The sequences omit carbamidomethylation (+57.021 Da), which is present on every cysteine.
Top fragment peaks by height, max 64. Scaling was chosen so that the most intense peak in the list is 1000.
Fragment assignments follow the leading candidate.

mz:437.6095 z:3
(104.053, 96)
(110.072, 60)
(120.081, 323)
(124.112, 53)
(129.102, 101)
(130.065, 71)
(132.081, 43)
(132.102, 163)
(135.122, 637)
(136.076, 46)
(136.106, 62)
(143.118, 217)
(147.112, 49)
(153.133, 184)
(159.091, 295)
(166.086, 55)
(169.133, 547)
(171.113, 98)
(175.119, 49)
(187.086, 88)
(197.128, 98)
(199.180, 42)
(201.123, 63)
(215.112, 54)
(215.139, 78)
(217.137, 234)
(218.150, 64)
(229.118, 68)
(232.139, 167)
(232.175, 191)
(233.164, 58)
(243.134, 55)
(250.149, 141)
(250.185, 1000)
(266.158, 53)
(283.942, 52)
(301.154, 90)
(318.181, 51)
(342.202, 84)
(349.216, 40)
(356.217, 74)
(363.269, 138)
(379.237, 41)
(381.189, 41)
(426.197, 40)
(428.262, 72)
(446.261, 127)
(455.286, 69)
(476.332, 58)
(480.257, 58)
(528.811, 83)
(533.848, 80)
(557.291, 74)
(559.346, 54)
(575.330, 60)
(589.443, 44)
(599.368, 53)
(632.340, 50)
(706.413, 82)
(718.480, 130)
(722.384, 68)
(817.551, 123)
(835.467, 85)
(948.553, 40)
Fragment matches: 153.133: y1 +K[Label:13C(6)], 250.185: y2 +P, 363.269: y3 +L, 589.443: y5 +LL, 718.480: y6 +E, 817.551: y7 +V, 476.332: y8++ +K[Label:13C(6)], 533.848: y9++ +D, 599.368: y10++ +M, 722.384: b6, 835.467: b7 +L, 948.553: b8 +L, 135.122: y1-H2O, 136.106: y1-NH3, 232.175: y2-H2O, 575.330: b5-H2O, 217.137: a2, 342.202: internal VEL, 349.216: internal DK[Label:13C(6)]V, 356.217: internal ELL, 381.189: internal MDK[Label:13C(6)], 455.286: internal VELL, 480.257: internal MDK[Label:13C(6)]V, 104.053: M immonium
Leading candidate: LMDK[Label:13C(6)]VELLLPK[Label:13C(6)] 0.99
Monoisotopic mass: 1309.8082 Da
Precursor mass error: -1.2 ppm
Backbone bonds with an ion: 10 of 10
Protein match: Mitochondrial pyruvate carrier 2 (Mpc2, Q9D023)
Location: 16-26
Organism: Mus musculus
Neutral mass: 1309.807 Da

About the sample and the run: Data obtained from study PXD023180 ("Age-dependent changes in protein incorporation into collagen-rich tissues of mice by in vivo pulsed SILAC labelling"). Sample species: Mus musculus. Sample details: treatment: pulsed SILAC heavy lysine diet. The enzyme used for digestion was trypsin. Fragmentation | HCD.